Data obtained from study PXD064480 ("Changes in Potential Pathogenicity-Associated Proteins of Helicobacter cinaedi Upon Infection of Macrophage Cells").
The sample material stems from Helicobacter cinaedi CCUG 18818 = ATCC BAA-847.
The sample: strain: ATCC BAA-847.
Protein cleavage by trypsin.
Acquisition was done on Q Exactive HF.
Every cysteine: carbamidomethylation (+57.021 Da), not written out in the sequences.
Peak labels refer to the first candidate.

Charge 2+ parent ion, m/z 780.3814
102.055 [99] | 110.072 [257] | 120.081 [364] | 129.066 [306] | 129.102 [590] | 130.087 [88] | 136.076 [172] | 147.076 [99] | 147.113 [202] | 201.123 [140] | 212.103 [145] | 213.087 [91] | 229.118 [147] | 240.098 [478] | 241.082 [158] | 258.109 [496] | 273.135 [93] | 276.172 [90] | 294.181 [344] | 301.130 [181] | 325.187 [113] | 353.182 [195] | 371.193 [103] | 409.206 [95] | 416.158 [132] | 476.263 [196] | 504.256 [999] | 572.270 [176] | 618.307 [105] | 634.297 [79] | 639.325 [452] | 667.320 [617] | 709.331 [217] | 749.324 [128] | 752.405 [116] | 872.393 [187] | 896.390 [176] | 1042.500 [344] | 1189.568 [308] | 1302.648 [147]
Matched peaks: y1 +K (147.113), y2 +F (294.181), y3 +D (409.206), y4 +Y (572.270), y5 +H (709.331), y6 +Y (872.393), y8 +GL (1042.500), y9 +F (1189.568), y10 +L (1302.648), b2 +EQ (258.109), b3 +L (371.193), y1-18 (129.102), y1-17 (130.087), y2-18 (276.172), b2-18 (240.098), b2-17 (241.082), b3-18 (353.182), a1 (102.055), int. YH-28 (273.135), int. YH (301.130), int. HYD (416.158), imm. H (110.072), imm. F (120.081), imm. Y (136.076)
Ranked matches:
1) EQLFGLYHYDFK [99%]
Chemical formula: C76H102N16O20; Error: +1.7 ppm; Cleavages seen: 9 of 11; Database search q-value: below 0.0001; Neutral mass: 1558.748 Da